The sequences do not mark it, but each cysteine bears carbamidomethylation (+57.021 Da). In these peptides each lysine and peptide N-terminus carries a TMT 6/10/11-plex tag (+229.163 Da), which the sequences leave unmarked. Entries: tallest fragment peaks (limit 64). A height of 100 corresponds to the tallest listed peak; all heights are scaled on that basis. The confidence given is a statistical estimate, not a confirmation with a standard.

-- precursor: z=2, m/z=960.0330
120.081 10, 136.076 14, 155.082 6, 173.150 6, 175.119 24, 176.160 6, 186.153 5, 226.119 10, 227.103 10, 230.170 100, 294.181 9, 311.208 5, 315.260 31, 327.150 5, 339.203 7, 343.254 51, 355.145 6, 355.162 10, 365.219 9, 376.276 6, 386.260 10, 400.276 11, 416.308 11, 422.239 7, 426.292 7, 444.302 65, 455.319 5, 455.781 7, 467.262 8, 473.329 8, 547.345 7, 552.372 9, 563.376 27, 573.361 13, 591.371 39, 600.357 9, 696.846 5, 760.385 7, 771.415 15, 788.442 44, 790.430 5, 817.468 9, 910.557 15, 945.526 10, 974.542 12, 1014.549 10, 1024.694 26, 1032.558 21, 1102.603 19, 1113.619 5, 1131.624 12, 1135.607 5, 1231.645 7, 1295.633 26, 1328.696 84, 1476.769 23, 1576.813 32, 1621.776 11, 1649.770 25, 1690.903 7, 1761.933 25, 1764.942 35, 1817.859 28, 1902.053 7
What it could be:
1. LTFPEQSVPGALQFR, 99%
Explained intensity: 64%
Bond coverage: 9 of 14
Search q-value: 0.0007
Protein match: 2'-5'-oligoadenylate synthase 3 (OAS3, Q9Y6K5)
Organism: Homo sapiens
Peak labels:
230.17,tag ion
1328.70,y12
444.30,b2
343.25,b1
788.44,y7
591.37,b3
1576.81,y14
315.26,a1
563.38,a3
175.12,y1
1032.56,b7
1102.60,y10
771.42,y7-NH3
573.36,b3-H2O
1131.62,b8
974.54,y9
416.31,a2
355.16,internal PEQ
226.12,internal PGA
1014.55,b7-H2O
120.08,imm F
227.10,internal PE
945.53,b6
817.47,b5
467.26,internal PGALQ
339.20,internal PGAL
1231.65,y11
426.29,b2-H2O
155.08,internal PG
1113.62,b8-H2O

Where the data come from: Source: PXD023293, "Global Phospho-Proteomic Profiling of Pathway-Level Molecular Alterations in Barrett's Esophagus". Organism(s): Homo sapiens. Experimental condition: material: esophageal biopsy; multiplexed: Barrett's esophagus, paired adjacent normal and non-Barrett's control biopsies. For digestion, trypsin was used. Mass spectrometer used: Q Exactive HF-X. These are deconvoluted peaks, so an ion of higher charge, the precursor included, can appear at its 1+ m/z.